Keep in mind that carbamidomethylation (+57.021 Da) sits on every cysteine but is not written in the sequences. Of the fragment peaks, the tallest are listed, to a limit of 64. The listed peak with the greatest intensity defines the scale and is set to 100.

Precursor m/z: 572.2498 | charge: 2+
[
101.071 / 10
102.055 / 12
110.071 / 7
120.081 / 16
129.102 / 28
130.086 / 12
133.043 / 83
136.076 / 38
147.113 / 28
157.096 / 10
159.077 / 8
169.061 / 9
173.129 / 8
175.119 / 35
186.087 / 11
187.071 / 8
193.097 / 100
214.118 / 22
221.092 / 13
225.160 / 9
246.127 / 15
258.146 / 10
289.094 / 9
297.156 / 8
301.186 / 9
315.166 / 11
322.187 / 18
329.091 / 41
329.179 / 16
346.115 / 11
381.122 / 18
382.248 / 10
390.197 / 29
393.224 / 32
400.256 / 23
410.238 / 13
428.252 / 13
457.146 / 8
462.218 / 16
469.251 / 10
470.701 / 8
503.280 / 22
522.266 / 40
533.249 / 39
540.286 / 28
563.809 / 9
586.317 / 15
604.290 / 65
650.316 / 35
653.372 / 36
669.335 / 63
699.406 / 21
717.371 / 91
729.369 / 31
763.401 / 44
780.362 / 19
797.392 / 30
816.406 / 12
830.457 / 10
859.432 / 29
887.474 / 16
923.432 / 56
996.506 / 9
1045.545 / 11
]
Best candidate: EGCQFEAFR, near certain
Elemental formula: C49H70N14O16S | Monoisotopic mass: 1142.4815 Da | Mass error: +3.1 ppm | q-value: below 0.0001 | Precursor neutral mass: 1142.485 Da | Residues whose order the peaks leave open: E1-G2
Peak annotations: 101.071 is Imm-Q, 102.055 is a1, 120.081 is Imm-F, 133.043 is Imm-C(cam), 159.077 is a2, 169.061 is b2-18, 175.119 is y1, 187.071 is b2, 322.187 is y2, 329.091 is b3-18, 346.115 is int. GCQ, 390.197 is y6-18^2+, 393.224 is y3, 457.146 is b4-18, 470.701 is y7-17^2+, 522.266 is y4, 669.335 is y5, 780.362 is y6-17, 797.392 is y6
Likely interfering peptide: VGTGIIAGGPM(ox)R, 2+, precursor 572.81. Ions: 157.096 is b2, 258.146 is b3, 315.166 is b4, 428.252 is b5, 533.249 is y5, 604.290 is y6, 717.371 is y7, 830.457 is y8, 887.474 is y9, 1045.545 is y11

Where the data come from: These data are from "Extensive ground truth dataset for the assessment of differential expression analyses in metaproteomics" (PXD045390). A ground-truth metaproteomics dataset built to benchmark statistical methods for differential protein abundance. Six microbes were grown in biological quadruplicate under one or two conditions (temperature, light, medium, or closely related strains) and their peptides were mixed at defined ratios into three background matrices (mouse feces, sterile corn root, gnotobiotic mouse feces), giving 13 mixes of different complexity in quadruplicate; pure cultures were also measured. Enzymatic digestion was performed using trypsin. Recorded with HCD fragmentation (instrument: Orbitrap Exploris 480).